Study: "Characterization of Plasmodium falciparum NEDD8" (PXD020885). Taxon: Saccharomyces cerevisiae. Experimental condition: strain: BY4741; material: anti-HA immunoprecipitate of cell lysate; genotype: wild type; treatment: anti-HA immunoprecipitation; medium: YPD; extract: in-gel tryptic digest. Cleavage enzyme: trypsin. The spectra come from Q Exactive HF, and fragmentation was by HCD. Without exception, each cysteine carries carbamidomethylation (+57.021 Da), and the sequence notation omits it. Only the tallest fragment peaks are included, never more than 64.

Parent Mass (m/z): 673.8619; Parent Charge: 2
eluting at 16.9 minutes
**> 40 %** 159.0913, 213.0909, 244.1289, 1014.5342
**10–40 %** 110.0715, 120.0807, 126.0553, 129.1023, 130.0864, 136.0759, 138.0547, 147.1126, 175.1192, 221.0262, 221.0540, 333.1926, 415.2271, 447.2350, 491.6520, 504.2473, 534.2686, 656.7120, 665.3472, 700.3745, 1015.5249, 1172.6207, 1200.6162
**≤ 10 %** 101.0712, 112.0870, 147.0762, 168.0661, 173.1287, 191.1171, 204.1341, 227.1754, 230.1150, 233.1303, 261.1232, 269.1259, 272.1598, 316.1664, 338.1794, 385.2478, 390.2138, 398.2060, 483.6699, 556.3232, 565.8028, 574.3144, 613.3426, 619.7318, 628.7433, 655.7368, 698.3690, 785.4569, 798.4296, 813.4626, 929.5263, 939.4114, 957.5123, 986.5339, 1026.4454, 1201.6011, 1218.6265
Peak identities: 147.1126 [y1], 333.1926 [y2], 390.2138 [y3], 447.2350 [y4], 534.2686 [y5], 556.3232 [b5], 613.3426 [b6], 700.3745 [b7], 813.4626 [b8], 957.5123 [b10], 1014.5342 [b11], 1200.6162 [b12], 129.1023 [y1-H2O], 130.0864 [y1-NH3], 316.1664 [y2-NH3], 986.5339 [a11], 1172.6207 [a12], 665.3472 [p-NH3++], 244.1289 [internal VGS], 101.0712 [imm. Q], 112.0870 [imm. R-NH3], 159.0913 [imm. W]
Ranked matches:
  RAQTVGSLSGGWK (99%)
Mods: none
Elemental formula: C58H95N19O18
Calculated monoisotopic mass: 1345.7102 Da
Intensity explained: 45%
Cleavages seen: 8 of 12
Source protein: [NU+] prion formation protein 1 (NEW1, Q08972)
Position in protein: 681-693
Neutral mass: 1345.709 Da